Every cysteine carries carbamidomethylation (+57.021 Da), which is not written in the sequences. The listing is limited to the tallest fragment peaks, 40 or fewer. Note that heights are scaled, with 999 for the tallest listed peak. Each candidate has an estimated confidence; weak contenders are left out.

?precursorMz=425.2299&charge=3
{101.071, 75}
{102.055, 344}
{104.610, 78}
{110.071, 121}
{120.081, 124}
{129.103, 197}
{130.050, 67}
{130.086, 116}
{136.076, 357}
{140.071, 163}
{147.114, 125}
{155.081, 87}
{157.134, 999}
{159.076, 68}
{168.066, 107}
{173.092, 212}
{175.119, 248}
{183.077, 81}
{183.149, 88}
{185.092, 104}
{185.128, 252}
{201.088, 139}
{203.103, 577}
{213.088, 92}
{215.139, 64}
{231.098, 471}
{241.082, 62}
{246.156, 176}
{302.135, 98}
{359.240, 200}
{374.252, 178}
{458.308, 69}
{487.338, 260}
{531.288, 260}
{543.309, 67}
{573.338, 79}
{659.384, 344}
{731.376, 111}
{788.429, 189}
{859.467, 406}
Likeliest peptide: no peptide assigned

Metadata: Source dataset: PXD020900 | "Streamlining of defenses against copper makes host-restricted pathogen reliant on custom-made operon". Sample organism: Bordetella bronchiseptica. Sample details: material: cells; medium: Stainer-Scholte medium. Digestion protease: trypsin. Analysis was carried out on Q Exactive.